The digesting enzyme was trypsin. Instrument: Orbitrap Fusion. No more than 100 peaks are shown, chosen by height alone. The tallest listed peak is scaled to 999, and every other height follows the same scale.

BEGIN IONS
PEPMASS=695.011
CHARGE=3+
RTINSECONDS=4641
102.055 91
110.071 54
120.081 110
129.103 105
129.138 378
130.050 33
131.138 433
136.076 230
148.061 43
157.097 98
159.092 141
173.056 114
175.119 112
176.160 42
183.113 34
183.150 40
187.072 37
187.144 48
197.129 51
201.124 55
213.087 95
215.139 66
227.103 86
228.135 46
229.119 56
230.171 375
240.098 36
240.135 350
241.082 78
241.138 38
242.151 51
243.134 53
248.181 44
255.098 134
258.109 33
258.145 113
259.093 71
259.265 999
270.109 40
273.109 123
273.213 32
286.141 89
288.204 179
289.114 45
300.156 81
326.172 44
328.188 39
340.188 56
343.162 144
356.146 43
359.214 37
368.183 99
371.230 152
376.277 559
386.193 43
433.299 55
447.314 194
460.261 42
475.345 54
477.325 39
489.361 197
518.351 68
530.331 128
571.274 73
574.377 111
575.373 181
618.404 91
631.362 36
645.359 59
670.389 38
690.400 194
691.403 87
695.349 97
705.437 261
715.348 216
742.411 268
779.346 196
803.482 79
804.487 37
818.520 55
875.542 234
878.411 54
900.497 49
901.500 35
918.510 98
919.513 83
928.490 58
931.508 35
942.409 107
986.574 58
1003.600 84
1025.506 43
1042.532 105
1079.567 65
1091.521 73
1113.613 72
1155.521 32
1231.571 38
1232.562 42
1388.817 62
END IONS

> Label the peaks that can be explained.
175.12 is y1 +R; 288.20 is y2 +I; 530.33 is y4 +IE; 645.36 is y5 +D; 742.41 is y6 +P; 928.49 is y7 +W; 1042.53 is y8 +N; 359.21 is b1 +[+229.1629]-E; 460.26 is b2 +T; 779.35 is b5 +M[+15.9949]GD; 942.41 is b6 +Y; 1155.52 is b8 +VN; 1025.51 is y8-NH3; 715.35 is b5-CH4SO; 878.41 is b6-CH4SO; 1091.52 is b8-CH4SO; 102.06 is E immonium; 136.08 is Y immonium; 159.09 is W immonium; 230.17 is cleaved tag; 129.14 is reporter; 131.14 is reporter

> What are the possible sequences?
[+229.1629]-ETM[+15.9949]GDYVNWPDIEIR
Probability correct: 90%
Not ruled out: nothing close

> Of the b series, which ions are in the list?
b1, b2, b5, b6 and b8.